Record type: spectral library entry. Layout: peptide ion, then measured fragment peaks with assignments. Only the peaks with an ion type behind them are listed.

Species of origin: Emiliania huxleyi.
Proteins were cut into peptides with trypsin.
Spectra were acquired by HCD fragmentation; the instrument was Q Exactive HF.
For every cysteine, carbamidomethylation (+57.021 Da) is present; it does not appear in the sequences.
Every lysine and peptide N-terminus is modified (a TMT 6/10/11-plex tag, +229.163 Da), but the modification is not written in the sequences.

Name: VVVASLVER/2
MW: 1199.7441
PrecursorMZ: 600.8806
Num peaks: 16
112.087 26 Imm-R-NH3
157.108 19 y1-H2O
158.093 57 y1-NH3
175.119 274 y1
230.170 999 cleaved tag
287.135 19 y2-NH3
301.244 156 a1
329.239 178 b1
400.312 17 a2
428.307 89 b2
527.376 48 b3
598.413 56 b4
667.434 55 b5-H2O
685.445 59 b5
780.518 25 b6-H2O
872.523 50 y8
P(correct): 0.99